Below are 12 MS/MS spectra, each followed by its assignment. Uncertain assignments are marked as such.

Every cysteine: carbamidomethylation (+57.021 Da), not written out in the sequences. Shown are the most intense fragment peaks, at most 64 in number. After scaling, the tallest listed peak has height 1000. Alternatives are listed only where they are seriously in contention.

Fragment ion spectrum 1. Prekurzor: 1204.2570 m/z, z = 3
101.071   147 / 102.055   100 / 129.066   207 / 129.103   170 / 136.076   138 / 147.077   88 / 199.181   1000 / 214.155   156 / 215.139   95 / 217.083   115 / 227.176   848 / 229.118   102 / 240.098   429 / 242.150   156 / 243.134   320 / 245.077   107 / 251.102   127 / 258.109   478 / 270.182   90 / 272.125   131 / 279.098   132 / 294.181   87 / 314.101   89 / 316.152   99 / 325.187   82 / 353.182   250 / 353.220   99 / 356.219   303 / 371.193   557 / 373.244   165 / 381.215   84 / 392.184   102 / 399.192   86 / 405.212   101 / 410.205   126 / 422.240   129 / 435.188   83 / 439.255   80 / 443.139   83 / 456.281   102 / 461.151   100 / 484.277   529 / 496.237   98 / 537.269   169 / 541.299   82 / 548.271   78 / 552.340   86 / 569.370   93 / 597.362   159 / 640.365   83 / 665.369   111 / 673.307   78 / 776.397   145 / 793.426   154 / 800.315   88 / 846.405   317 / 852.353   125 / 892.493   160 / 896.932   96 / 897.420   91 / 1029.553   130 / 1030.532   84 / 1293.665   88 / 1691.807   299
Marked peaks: 199.181: a2, 227.176: b2, 371.193: internal-LEQ, 484.277: b4, 258.109: internal-EQ, 240.098: internal-EQ-H2O, 243.134: internal-LE, 846.405: y14^2, 356.219: b3, 1691.807: y14, 353.182: internal-LEQ-H2O, 129.103: y1-H2O, 537.269: y4, 892.493: y7, 597.362: b5, 242.150: internal-QL, 214.155: internal-QL-CO, 793.426: y6, 101.071: immonium Q, 776.397: y6-NH3, 136.076: immonium Y, 279.098: internal-DY, 272.125: internal-GVD, 1029.553: y8, 422.240: y3, 251.102: internal-DY-CO, 217.083: internal-ES, 665.369: y5, 245.077: internal-DE, 229.118: internal-ID, 456.281: a4, 392.184: internal-DYI, 405.212: y3-NH3, 461.151: internal-DESE, 102.055: immonium E, 316.152: internal-SEV, 896.932: y15^2, 215.139: internal-LT, 569.370: a5, 270.182: internal-LGV, 1293.665: y10, 294.181: y2, 435.188: internal-GVDY
Suggested sequence: ILEQLGVDYIDESEVLTPADDTYHVQKDQFK as its M+2 isotope
How sure: very likely
Protein match: Probable pyridoxal 5'-phosphate synthase subunit pdx-1 (pdx-1, Q9C1K6)
Order not fixed by the main ion series: G6-L16, P18-D21, T22-Y23, F30-K31

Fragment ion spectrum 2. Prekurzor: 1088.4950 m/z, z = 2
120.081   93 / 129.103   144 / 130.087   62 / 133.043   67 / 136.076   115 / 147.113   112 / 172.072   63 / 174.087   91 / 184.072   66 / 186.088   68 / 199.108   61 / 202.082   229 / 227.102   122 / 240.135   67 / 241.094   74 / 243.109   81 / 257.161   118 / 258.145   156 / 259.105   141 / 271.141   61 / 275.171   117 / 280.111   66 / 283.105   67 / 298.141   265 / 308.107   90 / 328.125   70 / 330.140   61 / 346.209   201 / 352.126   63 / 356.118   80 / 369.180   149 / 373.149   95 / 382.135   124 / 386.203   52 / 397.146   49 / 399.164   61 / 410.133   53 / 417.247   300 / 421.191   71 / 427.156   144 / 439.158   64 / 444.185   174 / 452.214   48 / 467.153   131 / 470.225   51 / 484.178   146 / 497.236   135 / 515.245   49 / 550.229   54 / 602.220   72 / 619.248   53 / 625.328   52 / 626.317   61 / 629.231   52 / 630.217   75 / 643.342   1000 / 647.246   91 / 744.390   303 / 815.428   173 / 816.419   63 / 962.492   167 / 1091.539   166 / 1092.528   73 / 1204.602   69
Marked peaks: 643.342: y6, 744.390: y7, 417.247: y4, 298.141: internal-PEA, 202.082: b2, 346.209: y3, 444.185: b5, 815.428: y8, 962.492: y9, 1091.539: y10, 258.145: y2-NH3, 369.180: internal-PEAA, 484.178: b6-NH3, 427.156: b5-NH3, 129.103: y1-H2O, 259.105: b3, 497.236: internal-PEAAQ, 227.102: internal-PE, 257.161: y2-H2O, 275.171: y2, 136.076: immonium Y, 147.113: y1, 373.149: b4, 120.081: immonium F, 647.246: b7-NH3, 174.087: a2, 308.107: internal-CF, 243.109: internal-GNA, 356.118: b4-NH3, 241.094: b3-H2O, 421.191: internal-CFI, 186.088: internal-NA, 133.043: immonium C(cam), 280.111: internal-CF-CO, 184.072: b2-H2O, 172.072: internal-GN, 130.087: y1-NH3, 626.317: y6-NH3, 271.141: internal-AAQ, 199.108: internal-TP, 330.140: internal-SGNA, 625.328: y6-H2O
Suggested sequence: NSGNAGYCFIEFATPEAAQK as its M+1 isotope
How sure: near certain
Protein match: mRNA binding post-transcriptional regulator (NCU00768, Q7SFW1)
Order not fixed by the main ion series: N1-S2, G6-I10, P15-E16

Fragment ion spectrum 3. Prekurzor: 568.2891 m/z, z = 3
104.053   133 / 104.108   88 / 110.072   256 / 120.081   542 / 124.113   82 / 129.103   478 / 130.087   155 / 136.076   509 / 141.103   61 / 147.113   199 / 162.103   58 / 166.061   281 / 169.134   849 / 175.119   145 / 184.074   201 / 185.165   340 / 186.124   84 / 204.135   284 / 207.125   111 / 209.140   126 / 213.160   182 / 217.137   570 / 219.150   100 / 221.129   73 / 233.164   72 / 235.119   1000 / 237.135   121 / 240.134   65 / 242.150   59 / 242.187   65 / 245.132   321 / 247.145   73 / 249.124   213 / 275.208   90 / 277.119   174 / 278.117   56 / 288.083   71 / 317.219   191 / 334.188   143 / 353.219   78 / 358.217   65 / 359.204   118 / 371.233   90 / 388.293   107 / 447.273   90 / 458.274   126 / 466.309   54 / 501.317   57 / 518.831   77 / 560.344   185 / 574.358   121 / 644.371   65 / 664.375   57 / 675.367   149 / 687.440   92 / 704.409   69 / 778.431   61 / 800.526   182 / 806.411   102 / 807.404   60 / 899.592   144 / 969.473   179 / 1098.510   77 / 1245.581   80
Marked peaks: 217.137: a2, 120.081: immonium F, 136.076: immonium Y, 129.103: y1-H2O, 245.132: b2, 147.113: y1, 560.344: y5, 969.473: y8, 130.087: y1-NH3, 675.367: y6, 104.053: immonium M, 388.293: y3, 806.411: y7, 275.208: y2, 1245.581: y10, 1098.510: y9, 288.083: internal-DGD, 358.217: b3
Suggested sequence: LMLVFEYMDGDLKK as its M+1 isotope
How sure: near certain
Protein match: Negative regulator of the PHO system (mdk-1, Q7RVR4)
Order not fixed by the main ion series: L1-M2, G10-D11

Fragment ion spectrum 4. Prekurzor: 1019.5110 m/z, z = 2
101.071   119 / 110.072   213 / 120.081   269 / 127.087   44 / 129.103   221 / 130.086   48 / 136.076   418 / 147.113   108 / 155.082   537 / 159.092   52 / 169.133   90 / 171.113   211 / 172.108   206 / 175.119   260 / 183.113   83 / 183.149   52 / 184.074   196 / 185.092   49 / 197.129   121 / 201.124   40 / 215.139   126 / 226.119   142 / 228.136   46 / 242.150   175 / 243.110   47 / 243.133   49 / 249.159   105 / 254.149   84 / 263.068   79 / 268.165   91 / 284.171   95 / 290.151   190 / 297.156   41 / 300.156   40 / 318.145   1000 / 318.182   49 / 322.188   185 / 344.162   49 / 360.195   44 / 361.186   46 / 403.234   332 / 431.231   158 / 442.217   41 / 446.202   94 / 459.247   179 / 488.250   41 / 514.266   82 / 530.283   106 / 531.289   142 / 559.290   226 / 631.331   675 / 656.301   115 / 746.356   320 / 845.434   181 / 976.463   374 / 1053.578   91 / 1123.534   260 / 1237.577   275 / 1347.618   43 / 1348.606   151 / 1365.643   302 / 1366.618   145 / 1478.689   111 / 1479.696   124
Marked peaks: 318.145: internal-PGY, 631.331: y5, 155.082: internal-PG, 136.076: immonium Y, 976.463: y8, 746.356: y6, 1365.643: y11, 1237.577: y10, 120.081: immonium F, 175.119: y1, 1123.534: y9, 559.290: b6, 110.072: immonium H, 171.113: b2, 322.188: y2, 845.434: y7, 459.247: y3, 242.150: b3, 431.231: internal-PGYI, 1348.606: y11-NH3, 226.119: internal-GAP, 531.289: a6, 101.071: immonium Q, 530.283: y4, 243.110: internal-QN, 127.087: internal-PG-CO, 1347.618: y11-H2O, 442.217: y3-NH3
Suggested sequence: LGAPGYIQNFMVDTAHFR as its M+1 isotope
How sure: near certain
Protein match: Allantoicase (alc-1, P18407)
Order not fixed by the main ion series: L1-G2, P4-Y6

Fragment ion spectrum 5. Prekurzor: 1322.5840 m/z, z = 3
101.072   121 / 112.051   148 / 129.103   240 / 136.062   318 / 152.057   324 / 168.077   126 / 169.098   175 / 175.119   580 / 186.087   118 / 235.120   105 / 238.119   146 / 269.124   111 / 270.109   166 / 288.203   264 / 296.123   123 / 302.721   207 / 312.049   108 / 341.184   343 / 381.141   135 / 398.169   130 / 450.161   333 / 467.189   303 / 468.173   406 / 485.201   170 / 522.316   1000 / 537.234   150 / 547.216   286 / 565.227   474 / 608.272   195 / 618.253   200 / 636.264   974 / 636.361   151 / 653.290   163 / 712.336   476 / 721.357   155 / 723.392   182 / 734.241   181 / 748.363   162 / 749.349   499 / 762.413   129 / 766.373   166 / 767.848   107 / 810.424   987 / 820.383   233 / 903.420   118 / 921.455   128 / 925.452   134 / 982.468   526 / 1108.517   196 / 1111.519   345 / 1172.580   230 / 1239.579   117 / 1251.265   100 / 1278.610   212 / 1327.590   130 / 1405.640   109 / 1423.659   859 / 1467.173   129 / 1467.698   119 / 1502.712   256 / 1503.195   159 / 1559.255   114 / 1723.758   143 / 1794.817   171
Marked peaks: 522.316: y4, 810.424: y7, 1423.659: y13, 175.119: y1, 982.468: y9, 712.336: y13^2, 1111.519: y10, 341.184: internal-PDK, 288.203: y2, 1172.580: y23-H3PO4^2, 1278.610: y25-H3PO4^2, 1108.517: y22-H3PO4^2, 723.392: y6, 734.241: b7-NH3, 169.098: internal-PA, 1794.817: y17, 485.201: b5-H3PO4, 766.373: b8-H3PO4, 270.109: b3-NH3, 653.290: b7-H3PO4, 636.361: y5, 1723.758: y16, 925.452: y8, 398.169: b4-H2O, 1327.590: y25^2, 168.077: b2-H2O, 101.072: a1, 186.087: b2, 1239.579: y11, 269.124: b3-H2O, 1405.640: y13-H2O, 767.848: y14-H2O^2, 235.120: internal-PH
Suggested sequence: QGTES(ph)PALATSSTPDKPAS(ph)LAAGNEPSQEGDSSNPHIR as its M+1 isotope
How sure: very likely
Protein match: YAG7-like dimerisation domain-containing protein (NCU03399, Q7RY12)
Order not fixed by the main ion series: Q1-G2, T3-T13, P14-A21, G23-E25, P26-S27, P35-H36

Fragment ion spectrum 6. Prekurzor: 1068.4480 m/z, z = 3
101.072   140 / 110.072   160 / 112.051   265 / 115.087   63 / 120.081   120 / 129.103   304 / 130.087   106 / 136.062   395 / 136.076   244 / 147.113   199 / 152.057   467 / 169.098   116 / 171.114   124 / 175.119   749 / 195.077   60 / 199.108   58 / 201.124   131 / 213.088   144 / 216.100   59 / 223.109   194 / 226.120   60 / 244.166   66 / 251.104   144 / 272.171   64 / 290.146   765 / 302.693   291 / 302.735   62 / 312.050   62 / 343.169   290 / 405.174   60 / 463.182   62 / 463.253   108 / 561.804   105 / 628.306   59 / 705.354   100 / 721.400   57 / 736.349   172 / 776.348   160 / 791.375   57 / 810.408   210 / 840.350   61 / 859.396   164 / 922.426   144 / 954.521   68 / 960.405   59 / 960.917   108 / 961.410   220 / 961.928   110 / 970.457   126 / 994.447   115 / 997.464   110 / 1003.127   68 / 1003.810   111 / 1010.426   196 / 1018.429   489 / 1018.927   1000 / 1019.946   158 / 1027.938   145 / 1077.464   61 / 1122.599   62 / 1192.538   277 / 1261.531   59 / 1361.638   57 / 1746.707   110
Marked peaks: 175.119: y1, 1192.538: y11, 136.076: immonium Y, 223.109: a2, 251.104: b2, 101.072: immonium Q, 994.447: y9, 705.354: y6, 463.182: b4-H3PO4
Suggested sequence: SYET(ph)VASASGSDPLGYQTDPTSSDNSSIER as its M+2 isotope
How sure: long shot
Other possibilities: SYETVAS(ph)ASGSDPLGYQTDPTSSDNSSIER as its M+2 isotope, long shot; SYETVASASGSDPLGY(ph)QTDPTSSDNSSIER as its M+2 isotope, long shot; SYET(ph)VASASGSDPLGYQ(deam)TDPTSSDNSSIER as its M+1 isotope, long shot

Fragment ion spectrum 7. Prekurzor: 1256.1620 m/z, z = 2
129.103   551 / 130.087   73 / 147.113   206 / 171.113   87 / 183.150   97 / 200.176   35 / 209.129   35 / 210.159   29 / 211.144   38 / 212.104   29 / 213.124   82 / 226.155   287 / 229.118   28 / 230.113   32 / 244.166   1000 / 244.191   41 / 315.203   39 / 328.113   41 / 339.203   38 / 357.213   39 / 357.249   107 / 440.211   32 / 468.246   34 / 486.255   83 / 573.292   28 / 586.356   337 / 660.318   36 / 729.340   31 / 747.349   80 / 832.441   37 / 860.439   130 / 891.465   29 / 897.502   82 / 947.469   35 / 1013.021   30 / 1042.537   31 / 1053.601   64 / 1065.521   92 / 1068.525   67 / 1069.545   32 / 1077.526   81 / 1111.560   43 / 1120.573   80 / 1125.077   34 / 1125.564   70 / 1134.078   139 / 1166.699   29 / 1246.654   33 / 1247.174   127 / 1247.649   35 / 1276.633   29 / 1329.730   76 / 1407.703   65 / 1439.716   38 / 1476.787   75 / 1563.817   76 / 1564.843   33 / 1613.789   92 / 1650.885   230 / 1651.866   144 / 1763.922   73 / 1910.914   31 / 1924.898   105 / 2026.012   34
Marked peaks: 244.166: y2, 129.103: y1-H2O, 586.356: y6, 226.155: y2-H2O, 1650.885: y15, 147.113: y1, 1134.078: b21^2, 860.439: b8, 357.249: y3, 1613.789: b14, 486.255: b4, 897.502: y9, 1077.526: b20^2, 747.349: b7, 1329.730: y12, 130.087: y1-NH3, 1125.564: b21-NH3^2, 1068.525: b20-H2O^2, 1053.601: y10, 357.213: b3, 211.144: b2-NH3, 339.203: b3-H2O, 1439.716: b13-H2O, 832.441: a8, 660.318: b6, 947.469: b9, 200.176: a2, 468.246: b4-H2O, 1125.077: b21-H2O^2, 1246.654: precursor-H2O^2, 230.113: internal-GAT, 440.211: internal-PVDGA, 729.340: b7-H2O, 1013.021: y19^2, 212.104: internal-GAT-H2O, 1166.699: y11, 210.159: b2-H2O, 573.292: b5, 229.118: internal-VE
Suggested sequence: KVEESSSISSFYLRPVDGATLPK as its M+1 isotope
How sure: near certain
Protein match: nitric oxide dioxygenase (NCU10051, Q7S074)
Order not fixed by the main ion series: K1-E3, S10-F11, P15-D17, G18-T20

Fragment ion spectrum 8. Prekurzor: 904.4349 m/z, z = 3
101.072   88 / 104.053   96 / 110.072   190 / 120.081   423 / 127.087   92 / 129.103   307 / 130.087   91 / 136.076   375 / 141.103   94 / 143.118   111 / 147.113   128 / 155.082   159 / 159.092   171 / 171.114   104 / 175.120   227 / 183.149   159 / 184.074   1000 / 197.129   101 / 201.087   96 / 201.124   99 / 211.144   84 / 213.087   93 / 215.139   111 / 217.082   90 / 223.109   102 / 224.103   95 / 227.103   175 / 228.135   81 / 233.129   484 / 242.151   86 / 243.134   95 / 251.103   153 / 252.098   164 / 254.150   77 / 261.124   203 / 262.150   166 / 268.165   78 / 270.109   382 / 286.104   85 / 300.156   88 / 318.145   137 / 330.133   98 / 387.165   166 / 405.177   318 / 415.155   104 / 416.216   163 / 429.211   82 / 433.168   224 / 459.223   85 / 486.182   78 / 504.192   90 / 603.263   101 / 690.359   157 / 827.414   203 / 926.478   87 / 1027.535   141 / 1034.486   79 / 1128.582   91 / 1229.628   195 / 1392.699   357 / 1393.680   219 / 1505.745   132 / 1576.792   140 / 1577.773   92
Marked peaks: 270.109: b3, 136.076: immonium Y, 1392.699: y11, 405.177: a4, 175.120: y1, 433.168: b4, 827.414: y6, 1229.628: y10, 110.072: immonium H, 159.092: immonium W, 262.150: y2, 252.098: b3-H2O, 690.359: y5, 1027.535: y8, 1576.792: y13, 318.145: internal-GPY, 1505.745: y12, 415.155: b4-H2O, 1128.582: y9, 300.156: internal-EAV, 926.478: y7, 242.151: internal-AVA, 429.211: internal-WLE
Suggested sequence: DGPYVSSEEAVAIYTTTVHWLESR as its M+1 isotope
How sure: near certain
Protein match: Pre-mRNA processing splicing factor 8 (NCU07832, Q7SBD3)
Order not fixed by the main ion series: D1-P3, V5-V11, W20-E22

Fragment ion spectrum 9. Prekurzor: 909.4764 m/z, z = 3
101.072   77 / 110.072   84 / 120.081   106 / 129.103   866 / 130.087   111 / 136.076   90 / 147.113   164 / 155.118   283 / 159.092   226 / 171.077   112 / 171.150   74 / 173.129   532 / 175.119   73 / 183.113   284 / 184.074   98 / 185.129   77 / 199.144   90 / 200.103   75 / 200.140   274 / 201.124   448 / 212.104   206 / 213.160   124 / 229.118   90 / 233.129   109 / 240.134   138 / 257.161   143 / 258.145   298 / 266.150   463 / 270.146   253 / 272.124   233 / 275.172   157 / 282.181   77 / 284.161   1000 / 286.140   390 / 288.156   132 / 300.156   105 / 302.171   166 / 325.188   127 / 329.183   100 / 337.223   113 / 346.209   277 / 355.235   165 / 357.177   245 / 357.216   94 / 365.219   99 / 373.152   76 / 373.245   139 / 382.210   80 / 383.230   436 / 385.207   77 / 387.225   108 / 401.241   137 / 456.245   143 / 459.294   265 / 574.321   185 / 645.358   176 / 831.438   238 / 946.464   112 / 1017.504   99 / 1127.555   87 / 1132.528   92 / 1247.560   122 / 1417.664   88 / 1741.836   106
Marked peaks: 284.161: b3-H2O, 129.103: y1-H2O, 173.129: a2, 201.124: b2, 383.230: b4-H2O, 286.140: internal-GDL, 258.145: y2-NH3, 183.113: b2-H2O, 346.209: y3, 200.140: internal-AK, 459.294: y4, 270.146: internal-STV-H2O, 357.177: internal-GDLA, 831.438: y7, 272.124: internal-VGD, 159.092: immonium W, 212.104: internal-PN, 574.321: y5, 645.358: y6, 302.171: b3, 147.113: y1, 275.172: y2, 257.161: y2-H2O, 373.245: a4, 401.241: b4, 288.156: internal-STV, 325.188: internal-PNL, 1247.560: y11, 946.464: y8, 130.087: y1-NH3, 387.225: internal-STVV, 1741.836: y16, 300.156: internal-DLA, 329.183: y3-NH3, 1017.504: y9, 357.216: internal-TVVG, 1132.528: y10, 199.144: internal-VV, 229.118: internal-DL, 1417.664: y13, 382.210: internal-PNLG, 101.072: immonium Q, 185.129: internal-LA, 385.207: internal-VGDL, 373.152: internal-ADW, 200.103: internal-AQ, 171.150: internal-VV-CO
Suggested sequence: LSTVVGDLAKPNLGIDDADWADLAQK as its M+1 isotope
How sure: near certain
Protein match: Alpha-aminoadipate reductase (lys-3, Q1K933)
Order not fixed by the main ion series: L1-S2, V5-K10, P11-L13, G14-I15

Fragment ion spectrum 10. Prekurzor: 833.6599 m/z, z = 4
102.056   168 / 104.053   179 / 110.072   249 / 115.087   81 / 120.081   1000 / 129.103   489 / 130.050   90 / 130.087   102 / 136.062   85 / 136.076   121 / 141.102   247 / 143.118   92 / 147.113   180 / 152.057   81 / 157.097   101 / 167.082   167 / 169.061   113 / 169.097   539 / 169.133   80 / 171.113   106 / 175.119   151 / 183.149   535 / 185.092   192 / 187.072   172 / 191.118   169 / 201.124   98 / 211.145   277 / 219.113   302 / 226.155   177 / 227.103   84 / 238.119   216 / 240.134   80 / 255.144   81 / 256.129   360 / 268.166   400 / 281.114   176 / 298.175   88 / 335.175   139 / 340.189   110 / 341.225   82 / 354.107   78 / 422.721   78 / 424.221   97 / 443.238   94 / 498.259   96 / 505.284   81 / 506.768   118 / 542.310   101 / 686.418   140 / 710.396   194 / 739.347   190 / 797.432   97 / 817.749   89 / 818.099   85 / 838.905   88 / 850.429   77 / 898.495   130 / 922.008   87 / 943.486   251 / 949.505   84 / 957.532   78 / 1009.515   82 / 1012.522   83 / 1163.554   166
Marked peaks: 169.097: b2-H3PO4, 129.103: y1-H2O, 268.166: internal-PAV, 256.129: b3-H3PO4, 943.486: y18^2, 110.072: immonium H, 739.347: b8-H3PO4, 147.113: y1, 104.053: immonium M, 102.056: immonium E, 1163.554: y11, 335.175: y3, 136.076: immonium Y, 340.189: internal-PIE, 130.087: y1-NH3, 424.221: b5-H3PO4, 498.259: internal-PIEAS, 505.284: y5, 354.107: b3
Suggested sequence: S(ph)VSPAPSMPLPAVMPIEASPKPHSSSYGLGMK as its M+1 isotope
How sure: likely
Other possibilities: SVS(ph)PAPSMPLPAVMPIEASPKPHSSSYGLGMK as its M+1 isotope, long shot
Protein match: Chromatin assembly factor 1 protein (cac-2, Q7SGQ8)

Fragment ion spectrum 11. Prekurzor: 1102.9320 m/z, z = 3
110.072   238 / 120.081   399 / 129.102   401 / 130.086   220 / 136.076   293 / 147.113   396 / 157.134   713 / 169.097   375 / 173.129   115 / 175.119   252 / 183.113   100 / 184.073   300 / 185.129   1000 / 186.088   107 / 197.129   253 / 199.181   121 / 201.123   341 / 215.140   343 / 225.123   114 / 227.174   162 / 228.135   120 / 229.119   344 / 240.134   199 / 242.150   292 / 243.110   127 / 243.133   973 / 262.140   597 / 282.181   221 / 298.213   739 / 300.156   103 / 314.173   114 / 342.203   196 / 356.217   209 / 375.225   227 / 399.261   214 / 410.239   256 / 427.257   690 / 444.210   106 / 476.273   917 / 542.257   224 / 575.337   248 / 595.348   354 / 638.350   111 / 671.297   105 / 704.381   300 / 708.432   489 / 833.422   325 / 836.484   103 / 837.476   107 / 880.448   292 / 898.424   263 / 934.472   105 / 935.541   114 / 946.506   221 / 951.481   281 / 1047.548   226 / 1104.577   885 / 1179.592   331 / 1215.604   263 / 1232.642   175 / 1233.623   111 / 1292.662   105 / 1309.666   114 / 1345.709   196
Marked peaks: 185.129: b2, 243.133: internal-LE, 476.273: y4, 1104.577: y10, 298.213: b3, 157.134: a2, 427.257: b4, 262.140: y2, 708.432: b7, 129.102: y1-H2O, 147.113: y1, 169.097: internal-PA, 595.348: b6, 229.119: internal-VE, 215.140: internal-TL, 201.123: internal-VT, 833.422: y7, 704.381: y6, 242.150: internal-IQ, 1215.604: y11-NH3, 410.239: internal-PAIQ, 197.129: internal-TL-H2O, 575.337: y5, 375.225: y3, 1047.548: y9, 282.181: internal-PAI, 946.506: y8, 130.086: y1-NH3, 399.261: a4, 356.217: internal-ILE, 1345.709: y12, 342.203: internal-LDL, 1232.642: y11, 227.174: internal-IL, 243.110: internal-NQ, 199.181: internal-IL-CO, 228.135: internal-QV, 173.129: internal-VT-CO, 225.123: internal-LE-H2O, 935.541: b9, 638.350: internal-PAIQVE, 186.088: internal-QG, 300.156: internal-ALD, 836.484: b8, 183.113: internal-VT-H2O
Suggested sequence: AILEPAIQVENQALDLLEIQGTLEEVTLDK as its M+1 isotope
How sure: very likely
Other possibilities: AILEPAIQVEN(deam)QALDLLEIQGTLEEVTLDK, long shot
Protein match: Inosine triphosphate pyrophosphatase (B20D17.150, Q1K4R6)
Order not fixed by the main ion series: A1-I2, P5-A6, E10-E18

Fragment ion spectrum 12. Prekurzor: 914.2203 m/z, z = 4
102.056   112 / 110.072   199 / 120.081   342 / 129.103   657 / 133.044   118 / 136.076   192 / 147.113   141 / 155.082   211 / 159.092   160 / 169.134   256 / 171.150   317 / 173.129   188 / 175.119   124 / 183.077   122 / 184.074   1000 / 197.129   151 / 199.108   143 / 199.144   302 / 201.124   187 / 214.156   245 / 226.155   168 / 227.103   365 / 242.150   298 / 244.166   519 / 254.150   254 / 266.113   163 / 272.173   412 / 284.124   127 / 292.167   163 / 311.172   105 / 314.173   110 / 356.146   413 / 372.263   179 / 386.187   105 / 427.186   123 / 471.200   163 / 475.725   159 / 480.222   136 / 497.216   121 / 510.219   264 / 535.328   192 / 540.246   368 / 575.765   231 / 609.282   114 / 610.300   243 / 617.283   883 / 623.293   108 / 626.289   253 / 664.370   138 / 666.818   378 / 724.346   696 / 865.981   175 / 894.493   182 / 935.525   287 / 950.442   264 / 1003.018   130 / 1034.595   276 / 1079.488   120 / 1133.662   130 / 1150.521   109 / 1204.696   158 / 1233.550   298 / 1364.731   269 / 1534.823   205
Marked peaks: 617.283: b11-H2O^2, 724.346: b6, 129.103: y1-H2O, 244.166: y2, 356.146: internal-PEE, 666.818: b12-H2O^2, 540.246: b9^2, 227.103: internal-PE, 171.150: internal-VV-CO, 199.144: internal-VV, 1233.550: b11-H2O, 935.525: y8, 1034.595: y9, 1364.731: y12, 950.442: b8, 169.134: internal-PV-CO, 254.150: internal-GPV, 626.289: b11^2, 610.300: b5, 575.765: b10^2, 155.082: internal-GP, 1534.823: y14, 110.072: immonium H, 136.076: immonium Y, 535.328: y4, 173.129: internal-TV-CO, 201.124: internal-TV, 894.493: y17^2, 372.263: y3, 865.981: y16^2, 226.155: y2-H2O, 292.167: internal-YK, 475.725: b8^2, 1204.696: y11, 197.129: internal-PV, 199.108: internal-PE-CO, 147.113: y1, 664.370: y5, 480.222: internal-HDLN, 1133.662: y10, 1003.018: y19^2, 427.186: internal-PEEA, 497.216: b4, 1079.488: b9, 133.044: immonium C(cam), 102.056: immonium E, 314.173: internal-ALE, 1150.521: b10, 311.172: internal-GPVG
Suggested sequence: LMHDLNPEEATVVVVGCGPVGLCAVVSALEYKPK as its M+2 isotope
How sure: near certain
Protein match: S-(Hydroxymethyl)glutathione dehydrogenase (NCU00028, U9WGL1)
Order not fixed by the main ion series: L1-D4, P7-E8, G16-C17, P19-V20, G21-L22, S27-L29

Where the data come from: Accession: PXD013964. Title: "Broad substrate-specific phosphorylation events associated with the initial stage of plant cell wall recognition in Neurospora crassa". The origin of the sample is Neurospora crassa. Proteolysis: trypsin. These spectra were measured on Q Exactive.